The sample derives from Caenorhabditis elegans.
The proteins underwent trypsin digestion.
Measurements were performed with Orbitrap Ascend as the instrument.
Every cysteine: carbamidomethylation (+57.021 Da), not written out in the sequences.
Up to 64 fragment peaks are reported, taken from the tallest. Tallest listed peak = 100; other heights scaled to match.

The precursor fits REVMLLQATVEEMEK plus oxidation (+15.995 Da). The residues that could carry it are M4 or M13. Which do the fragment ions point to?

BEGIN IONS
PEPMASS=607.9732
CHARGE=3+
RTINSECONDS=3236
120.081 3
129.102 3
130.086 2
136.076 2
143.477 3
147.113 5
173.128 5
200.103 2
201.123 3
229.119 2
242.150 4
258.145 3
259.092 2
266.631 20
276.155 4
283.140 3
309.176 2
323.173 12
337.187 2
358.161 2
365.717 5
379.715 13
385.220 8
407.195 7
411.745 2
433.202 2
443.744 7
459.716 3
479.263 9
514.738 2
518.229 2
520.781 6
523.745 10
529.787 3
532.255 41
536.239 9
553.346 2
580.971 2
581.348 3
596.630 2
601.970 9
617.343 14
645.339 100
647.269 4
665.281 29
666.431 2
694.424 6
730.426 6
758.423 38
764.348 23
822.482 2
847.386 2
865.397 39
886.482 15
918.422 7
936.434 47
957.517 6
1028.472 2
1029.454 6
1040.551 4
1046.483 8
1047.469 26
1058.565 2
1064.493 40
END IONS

Modification site M4, peptide REVM(+15.99)LLQATVEEMEK. Agreement with b4 at 532.255, b5 at 645.339 and y8 at 936.434 is found for M4 but not for M13.

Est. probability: 0.99
What each peak is: 147.113 [y1], 276.155 [y2], 407.195 [y3], 536.239 [y4], 665.281 [y5], 764.348 [y6], 865.397 [y7], 433.202 [y7 2+], 936.434 [y8], 1064.493 [y9], 385.220 [b3], 532.255 [b4], 266.631 [b4 2+], 645.339 [b5], 323.173 [b5 2+], 758.423 [b6], 379.715 [b6 2+], 886.482 [b7], 443.744 [b7 2+], 957.517 [b8], 479.263 [b8 2+], 1058.565 [b9], 529.787 [b9 2+], 129.102 [y1-H2O], 130.086 [y1-NH3], 258.145 [y2-H2O], 518.229 [y4-H2O], 647.269 [y5-H2O], 847.386 [y7-H2O], 918.422 [y8-H2O], 459.716 [y8-H2O 2+], 1046.483 [y9-H2O], 1047.469 [y9-NH3], 523.745 [y9-H2O 2+], 694.424 [b6-CH4SO], 822.482 [b7-CH4SO], 1040.551 [b9-H2O], 520.781 [b9-H2O 2+], 617.343 [a5], 730.426 [a6], 601.970 [parent-H2O 3+], 173.128 [internal TV-CO], 200.103 [internal QA], 201.123 [internal TV], 229.119 [internal EV], 242.150 [internal LQ], 259.092 [internal EE], 358.161 [internal VEE]